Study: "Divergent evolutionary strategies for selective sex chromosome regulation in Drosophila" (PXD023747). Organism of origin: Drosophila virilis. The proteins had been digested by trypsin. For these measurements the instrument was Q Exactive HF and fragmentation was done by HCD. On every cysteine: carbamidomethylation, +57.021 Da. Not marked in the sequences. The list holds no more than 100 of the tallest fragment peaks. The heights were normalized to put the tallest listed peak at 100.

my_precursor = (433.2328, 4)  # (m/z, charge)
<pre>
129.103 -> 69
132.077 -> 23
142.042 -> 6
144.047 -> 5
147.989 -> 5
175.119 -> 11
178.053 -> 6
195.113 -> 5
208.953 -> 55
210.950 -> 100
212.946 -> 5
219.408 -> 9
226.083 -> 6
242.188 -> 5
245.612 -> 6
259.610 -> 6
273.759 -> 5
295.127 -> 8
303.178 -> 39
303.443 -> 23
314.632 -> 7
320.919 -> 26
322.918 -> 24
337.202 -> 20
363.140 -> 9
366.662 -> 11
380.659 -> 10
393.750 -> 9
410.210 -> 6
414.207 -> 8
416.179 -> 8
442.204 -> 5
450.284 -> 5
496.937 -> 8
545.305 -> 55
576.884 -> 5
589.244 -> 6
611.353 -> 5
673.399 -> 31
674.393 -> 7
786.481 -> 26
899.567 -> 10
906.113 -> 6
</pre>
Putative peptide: NQHENHAILKIEGAR
Certainty: 0.99
Competing matches: none
PTMs: none
Elemental formula: C73H120N26O23
Precursor mass error: +0.1 ppm
Share of listed intensity explained: 36%
Bonds covered: 8 of 14
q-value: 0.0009
Species: Drosophila virilis
Neutral mass: 1728.902 Da
Fragment annotation: 175.12 (y1 +R) | 303.18 (y3 +GA) | 545.31 (y5 +IE) | 673.40 (y6 +K) | 337.20 (y6 2+) | 786.48 (y7 +L) | 393.75 (y7 2+) | 899.57 (y8 +I) | 450.28 (y8 2+) | 611.35 (y11 2+ +NHA) | 380.66 (b6 2+) | 416.18 (b7 2+ +A) | 414.21 (y4-H2O) | 226.08 (b2-NH3) | 363.14 (b3-NH3)